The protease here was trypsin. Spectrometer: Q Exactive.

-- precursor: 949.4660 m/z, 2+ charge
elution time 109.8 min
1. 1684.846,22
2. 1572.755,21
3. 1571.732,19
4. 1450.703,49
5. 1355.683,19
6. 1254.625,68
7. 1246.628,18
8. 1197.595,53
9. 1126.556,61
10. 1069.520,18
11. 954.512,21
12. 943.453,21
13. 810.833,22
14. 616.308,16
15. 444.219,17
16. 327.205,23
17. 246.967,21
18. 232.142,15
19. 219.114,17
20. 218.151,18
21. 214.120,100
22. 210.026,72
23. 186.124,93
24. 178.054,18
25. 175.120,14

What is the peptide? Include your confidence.
NVLDTTGAGDSFNGAFLAK (firm)

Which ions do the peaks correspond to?
186.124 a2, 214.120 b2, 218.151 y2, 219.114 int. AF, 327.205 b3, 954.512 y9, 1069.520 y10, 1126.556 y11, 1197.595 y12, 1254.625 y13, 1355.683 y14, 1571.732 y16, 1684.846 y17

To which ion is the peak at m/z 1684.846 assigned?
You are looking at y17 at m/z 1684.846, which corresponds to the last 17 residues (LDTTGAGDSFNGAFLAK), charge 1+.

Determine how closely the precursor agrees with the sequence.
Taking 949.4682 as the calculated m/z, the error equals -2.3 ppm.

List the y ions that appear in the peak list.
y2, y9, y10, y11, y12, y13, y14, y16 and y17.

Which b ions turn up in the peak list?
b2 and b3.